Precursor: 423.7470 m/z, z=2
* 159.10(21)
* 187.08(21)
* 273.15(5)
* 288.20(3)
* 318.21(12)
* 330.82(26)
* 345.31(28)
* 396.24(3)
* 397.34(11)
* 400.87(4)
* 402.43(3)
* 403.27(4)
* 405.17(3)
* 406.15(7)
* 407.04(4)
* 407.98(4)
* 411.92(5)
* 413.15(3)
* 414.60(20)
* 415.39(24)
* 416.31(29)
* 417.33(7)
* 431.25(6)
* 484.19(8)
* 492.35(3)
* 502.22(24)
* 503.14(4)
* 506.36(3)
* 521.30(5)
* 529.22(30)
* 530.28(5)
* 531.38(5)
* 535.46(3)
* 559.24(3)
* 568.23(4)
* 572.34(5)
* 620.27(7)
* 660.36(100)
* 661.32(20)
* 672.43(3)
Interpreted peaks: 288.20 y2, 345.31 y3, 416.31 y4, 529.22 y5, 660.36 y6, 330.82 y6²⁺, 187.08 b2, 318.21 b3, 431.25 b4, 502.22 b5, 559.24 b6, 672.43 b7, 484.19 b5-H2O, 159.10 a2, 403.27 a4, 414.60 p-H2O²⁺, 417.33 y4+i, 503.14 b5+i, 530.28 y5+i, 661.32 y6+i
Ranking:
* SVMLAGLR - 99%
PTMs: none | Matched intensity: 77% | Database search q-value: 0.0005

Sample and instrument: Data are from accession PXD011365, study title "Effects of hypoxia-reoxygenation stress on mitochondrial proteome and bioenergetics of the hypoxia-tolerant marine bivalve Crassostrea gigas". This sample is of Magallana gigas origin. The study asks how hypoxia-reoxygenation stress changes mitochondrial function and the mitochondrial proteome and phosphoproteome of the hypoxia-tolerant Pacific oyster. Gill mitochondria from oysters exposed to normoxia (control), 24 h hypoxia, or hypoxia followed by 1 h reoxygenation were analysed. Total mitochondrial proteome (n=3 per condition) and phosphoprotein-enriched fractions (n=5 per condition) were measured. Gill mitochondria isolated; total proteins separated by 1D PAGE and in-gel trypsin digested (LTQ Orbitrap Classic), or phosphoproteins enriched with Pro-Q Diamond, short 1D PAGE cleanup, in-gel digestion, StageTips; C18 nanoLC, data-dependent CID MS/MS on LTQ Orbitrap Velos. Recorded for this sample: material: gill mitochondria; extract: phosphoprotein-enriched mitochondrial proteins. Proteolysis: trypsin. Low-resolution MS/MS; allow 0.5 m/z on fragment masses.